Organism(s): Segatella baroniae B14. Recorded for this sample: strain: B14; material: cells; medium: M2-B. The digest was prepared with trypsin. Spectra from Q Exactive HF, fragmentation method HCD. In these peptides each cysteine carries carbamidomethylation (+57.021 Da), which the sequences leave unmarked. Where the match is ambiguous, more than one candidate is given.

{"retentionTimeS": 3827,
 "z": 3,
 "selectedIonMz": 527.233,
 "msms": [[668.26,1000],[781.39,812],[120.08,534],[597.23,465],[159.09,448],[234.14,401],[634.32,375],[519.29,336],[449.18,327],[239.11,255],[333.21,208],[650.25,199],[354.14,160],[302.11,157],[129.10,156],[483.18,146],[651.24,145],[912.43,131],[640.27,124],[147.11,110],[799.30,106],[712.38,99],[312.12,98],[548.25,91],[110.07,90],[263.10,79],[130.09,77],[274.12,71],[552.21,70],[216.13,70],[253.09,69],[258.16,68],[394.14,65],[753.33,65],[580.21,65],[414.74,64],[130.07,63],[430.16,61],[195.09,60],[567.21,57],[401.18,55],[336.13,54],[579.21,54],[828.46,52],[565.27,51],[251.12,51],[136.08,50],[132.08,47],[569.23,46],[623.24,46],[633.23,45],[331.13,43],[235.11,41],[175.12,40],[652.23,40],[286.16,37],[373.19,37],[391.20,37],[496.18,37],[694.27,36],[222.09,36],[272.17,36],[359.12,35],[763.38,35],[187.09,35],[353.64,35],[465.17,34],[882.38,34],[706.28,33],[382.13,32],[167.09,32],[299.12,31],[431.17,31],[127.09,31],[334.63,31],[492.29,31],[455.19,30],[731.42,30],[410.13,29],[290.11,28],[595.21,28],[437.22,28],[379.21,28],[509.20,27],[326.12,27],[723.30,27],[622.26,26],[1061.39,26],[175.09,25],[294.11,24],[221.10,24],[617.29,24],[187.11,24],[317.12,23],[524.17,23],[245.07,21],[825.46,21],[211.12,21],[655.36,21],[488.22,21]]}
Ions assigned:
- 147.11: y1
- 234.14: y2
- 333.21: y3
- 519.29: y4
- 634.32: y5
- 781.39: y6
- 391.20: y6 2+
- 912.43: y7
- 239.11: b2
- 354.14: b3
- 483.18: b4
- 597.23: b5
- 299.12: b5 2+
- 668.26: b6
- 334.63: b6 2+
- 799.30: b7
- 1061.39: b9
- 129.10: y1-H2O
- 130.09: y1-NH3
- 216.13: y2-H2O
- 617.29: y5-NH3
- 763.38: y6-H2O
- 221.10: b2-H2O
- 336.13: b3-H2O
- 465.17: b4-H2O
- 579.21: b5-H2O
- 290.11: b5-H2O 2+
- 650.25: b6-H2O
- 651.24: b6-NH3
- 326.12: b6-NH3 2+
- 211.12: a2
- 455.19: a4
- 569.23: a5
- 640.27: a6
- 187.11: internal VS
- 235.11: internal FD-CO
- 245.07: internal DE
- 253.09: internal HD
- 258.16: internal WV-CO
- 263.10: internal FD
- 274.12: internal DW-CO
- 286.16: internal WV
- 302.11: internal DW
- 359.12: internal DEN
- 373.19: internal WVS
- 382.13: internal HDE
- 394.14: internal MFD
- 401.18: internal DWV
- 430.16: internal DENA
- 449.18: internal FDW
- 488.22: internal DWVS
- 496.18: internal HDEN
- 548.25: internal FDWV
- 110.07: imm(H)
- 120.08: imm(F)
- 159.09: imm(W)
Possible sequences:
1) THDENAMFDWVSK [99%]
Formula: C69H98N18O23S
Monoisotopic mass: 1578.6773 Da
Share of listed intensity explained: 82%
Bonds covered: 11 of 12
Precursor neutral mass: 1578.677 Da
Residues the ladder does not order: T1-H2